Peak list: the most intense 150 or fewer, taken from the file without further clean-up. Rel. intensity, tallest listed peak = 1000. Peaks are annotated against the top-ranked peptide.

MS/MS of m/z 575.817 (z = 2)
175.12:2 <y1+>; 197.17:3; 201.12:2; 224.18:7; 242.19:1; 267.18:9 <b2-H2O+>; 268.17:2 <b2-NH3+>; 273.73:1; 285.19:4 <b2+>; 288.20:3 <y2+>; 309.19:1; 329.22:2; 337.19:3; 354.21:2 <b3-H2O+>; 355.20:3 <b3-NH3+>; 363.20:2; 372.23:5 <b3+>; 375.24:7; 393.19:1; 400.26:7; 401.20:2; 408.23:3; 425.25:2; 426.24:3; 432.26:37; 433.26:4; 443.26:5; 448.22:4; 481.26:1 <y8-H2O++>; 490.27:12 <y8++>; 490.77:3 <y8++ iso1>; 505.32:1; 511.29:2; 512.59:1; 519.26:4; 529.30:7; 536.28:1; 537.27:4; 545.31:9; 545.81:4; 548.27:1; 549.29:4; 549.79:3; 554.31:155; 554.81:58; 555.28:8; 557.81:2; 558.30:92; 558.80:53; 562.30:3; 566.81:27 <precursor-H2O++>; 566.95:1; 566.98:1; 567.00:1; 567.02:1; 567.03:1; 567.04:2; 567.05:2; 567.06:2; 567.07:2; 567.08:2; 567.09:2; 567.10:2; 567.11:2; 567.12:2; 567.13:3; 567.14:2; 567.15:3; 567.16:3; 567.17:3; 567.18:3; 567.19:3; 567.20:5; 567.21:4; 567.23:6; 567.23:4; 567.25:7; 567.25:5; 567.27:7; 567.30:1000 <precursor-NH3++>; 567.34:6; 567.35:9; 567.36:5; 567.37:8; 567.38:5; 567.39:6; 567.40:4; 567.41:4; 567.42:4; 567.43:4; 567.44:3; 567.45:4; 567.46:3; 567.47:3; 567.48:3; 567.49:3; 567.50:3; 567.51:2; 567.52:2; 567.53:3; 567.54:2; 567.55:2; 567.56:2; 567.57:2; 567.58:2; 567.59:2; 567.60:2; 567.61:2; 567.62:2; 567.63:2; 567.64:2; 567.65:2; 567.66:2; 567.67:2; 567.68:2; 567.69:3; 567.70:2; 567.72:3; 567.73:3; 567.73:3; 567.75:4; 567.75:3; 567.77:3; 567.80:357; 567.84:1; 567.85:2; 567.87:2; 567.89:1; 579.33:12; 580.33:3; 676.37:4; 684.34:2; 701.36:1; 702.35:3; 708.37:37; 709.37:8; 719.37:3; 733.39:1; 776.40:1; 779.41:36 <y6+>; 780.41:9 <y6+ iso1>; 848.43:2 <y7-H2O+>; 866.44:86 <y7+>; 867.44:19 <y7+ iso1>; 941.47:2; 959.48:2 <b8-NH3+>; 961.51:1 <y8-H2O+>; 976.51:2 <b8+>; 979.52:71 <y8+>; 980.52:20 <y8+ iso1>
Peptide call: [+43.0058]-KLSQESFLR (35%); or K[+43.0058]LSQESFLR (5%)
The site of the modification is ambiguous.

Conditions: enzyme=trypsin. Fragmentation: CID; instrument: LTQ Orbitrap.